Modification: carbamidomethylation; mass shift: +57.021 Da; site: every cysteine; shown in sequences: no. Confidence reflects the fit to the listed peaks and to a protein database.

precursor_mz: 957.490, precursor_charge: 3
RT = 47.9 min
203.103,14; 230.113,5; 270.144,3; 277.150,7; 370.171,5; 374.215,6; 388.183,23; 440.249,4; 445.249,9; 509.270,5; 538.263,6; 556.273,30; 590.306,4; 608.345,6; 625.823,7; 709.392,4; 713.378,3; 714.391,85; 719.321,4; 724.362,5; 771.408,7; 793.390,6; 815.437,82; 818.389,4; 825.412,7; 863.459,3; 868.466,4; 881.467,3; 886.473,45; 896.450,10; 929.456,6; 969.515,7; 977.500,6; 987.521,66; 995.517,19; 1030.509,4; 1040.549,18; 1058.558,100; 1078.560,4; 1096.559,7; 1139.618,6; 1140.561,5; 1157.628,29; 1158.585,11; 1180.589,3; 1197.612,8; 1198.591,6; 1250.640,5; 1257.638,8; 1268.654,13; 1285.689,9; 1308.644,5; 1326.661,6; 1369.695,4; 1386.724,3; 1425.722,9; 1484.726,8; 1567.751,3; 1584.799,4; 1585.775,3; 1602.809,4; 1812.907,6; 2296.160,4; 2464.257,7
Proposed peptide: TTGQPAPATAVTTATDTQVATATPTAAAQR, probability 99%
PTMs: none
Elemental formula: C119H200N36O46
Intensity explained: 85%
Source protein: Translocation protein SEC62 (SMACR_01015, A0A8S8ZUW4)
Organism: Sordaria macrospora
Peptide ends: one end was not made by the enzyme
Peak annotations: 1058.558: y_11; 714.391: y_7; 815.437: y_8; 987.521: y_10; 886.473: y_9; 556.273: b_6; 1157.628: y_12; 388.183: b_4; 995.517: b_11; 1040.549: y_11-H2O; 203.103: b_2; 1268.654: b_14; 896.450: b_10; 445.249: y_4; 1285.689: y_13; 1484.726: b_16; 1197.612: b_13; 1096.559: b_12; 969.515: y_10-H2O; 825.412: b_9; 538.263: b_6-H2O; 1812.907: b_19; 1139.618: y_12-H2O; 374.215: y_3; 793.390: y_16-NH3++; 977.500: b_11-H2O; 370.171: b_4-H2O; 724.362: b_8; 1250.640: b_14-H2O; 230.113: int. TQ; 509.270: int. PAPATA; 440.249: int. PATAV; 1078.560: b_12-H2O; 1602.809: y_16; 1369.695: b_15; 1584.799: y_16-H2O; 868.466: y_9-H2O; 1567.751: b_17-H2O; 1585.775: b_17; 1386.724: y_14; 1180.589: b_13-NH3; 270.144: int. PAT

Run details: organism=Sordaria macrospora. The sample: strain: R19027 (wild type); genotype: wild type; genome: PRJNA391581; material: mycelium; time: 7 days; medium: BMM liquid medium; method: trypsin digestion, pH 8. Proteolysis was carried out with trypsin.